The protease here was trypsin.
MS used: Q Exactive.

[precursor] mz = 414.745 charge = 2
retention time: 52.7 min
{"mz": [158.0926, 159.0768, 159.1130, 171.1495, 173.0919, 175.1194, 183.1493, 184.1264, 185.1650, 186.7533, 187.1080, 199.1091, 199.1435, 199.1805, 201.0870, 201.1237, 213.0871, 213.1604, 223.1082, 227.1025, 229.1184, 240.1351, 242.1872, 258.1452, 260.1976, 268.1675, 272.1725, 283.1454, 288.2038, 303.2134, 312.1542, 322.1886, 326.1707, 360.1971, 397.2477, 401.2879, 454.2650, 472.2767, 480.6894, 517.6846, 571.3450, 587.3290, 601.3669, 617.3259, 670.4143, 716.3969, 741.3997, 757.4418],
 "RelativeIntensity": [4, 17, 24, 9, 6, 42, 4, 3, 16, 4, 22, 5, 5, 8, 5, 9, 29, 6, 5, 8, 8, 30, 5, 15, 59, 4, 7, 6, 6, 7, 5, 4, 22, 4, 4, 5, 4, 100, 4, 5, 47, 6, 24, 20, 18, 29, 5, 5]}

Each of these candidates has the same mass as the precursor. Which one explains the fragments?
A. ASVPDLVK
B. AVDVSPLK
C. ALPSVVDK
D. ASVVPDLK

The answer is D, ASVVPDLK. Series b and y, matched ions: 5 for A, 2 for B, 1 for C and 8 for D.

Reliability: 0.99
Annotation: 159.0768 = b2, 159.1130 = SV-CO internal, 171.1495 = VV-CO internal, 187.1080 = SV internal, 199.1435 = VV internal, 201.1237 = DL-CO internal, 213.0871 = PD internal, 229.1184 = DL internal, 240.1351 = b3-H2O, 242.1872 = y2-H2O, 258.1452 = b3, 260.1976 = y2, 312.1542 = VPD internal, 326.1707 = PDL internal, 454.2650 = b5, 472.2767 = y4, 571.3450 = y5, 670.4143 = y6, 757.4418 = y7